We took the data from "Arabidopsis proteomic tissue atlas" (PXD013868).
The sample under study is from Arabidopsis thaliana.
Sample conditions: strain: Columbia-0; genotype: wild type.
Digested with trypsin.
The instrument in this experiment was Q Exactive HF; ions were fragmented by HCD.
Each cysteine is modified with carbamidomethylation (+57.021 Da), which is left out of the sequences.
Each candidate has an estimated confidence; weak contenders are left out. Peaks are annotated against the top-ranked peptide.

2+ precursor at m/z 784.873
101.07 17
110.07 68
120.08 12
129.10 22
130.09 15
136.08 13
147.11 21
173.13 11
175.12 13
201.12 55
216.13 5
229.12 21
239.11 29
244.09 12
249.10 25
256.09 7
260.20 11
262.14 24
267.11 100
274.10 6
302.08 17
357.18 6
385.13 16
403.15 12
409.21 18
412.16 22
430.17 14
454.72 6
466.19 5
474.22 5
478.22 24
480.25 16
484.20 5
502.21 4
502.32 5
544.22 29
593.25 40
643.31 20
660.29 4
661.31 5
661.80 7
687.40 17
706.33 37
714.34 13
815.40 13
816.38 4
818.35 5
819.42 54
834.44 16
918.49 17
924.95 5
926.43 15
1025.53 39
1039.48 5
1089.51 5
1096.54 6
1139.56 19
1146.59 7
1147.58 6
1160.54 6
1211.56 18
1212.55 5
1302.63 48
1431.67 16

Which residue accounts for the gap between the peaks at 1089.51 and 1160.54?
The gap amounts to 71.03; the matching residue is alanine (A) at residue mass 71.04.

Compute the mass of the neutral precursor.
1567.731 Da [(m/z − 1.00728) × 2].

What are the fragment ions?
147.11 -> y1+, 262.14 -> y2+, 409.21 -> y3+, 480.25 -> y4+, 643.31 -> y5+, 714.34 -> y6+, 815.40 -> y7+, 1025.53 -> y9+, 1139.56 -> y10+, 1302.63 -> y11+, 1431.67 -> y12+, 267.11 -> b2+, 430.17 -> b3+, 544.22 -> b4+, 926.43 -> b8+, 1089.51 -> b9+, 1160.54 -> b10+, 129.10 -> y1-H2O+, 130.09 -> y1-NH3+, 249.10 -> b2-H2O+, 412.16 -> b3-H2O+, 454.72 -> b8-H2O++, 239.11 -> a2+, 110.07 -> imm H, 120.08 -> imm F, 136.08 -> imm Y

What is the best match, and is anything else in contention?
  HEYNPLTAYAFDK (prob. 99%)

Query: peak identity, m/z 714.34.
The peak at m/z 714.34 belongs to y6+, i.e. the last 6 residues (AYAFDK), charge 1+.

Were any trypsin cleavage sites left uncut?
No site was missed.

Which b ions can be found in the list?
b2, b3, b4, b8, b9 and b10.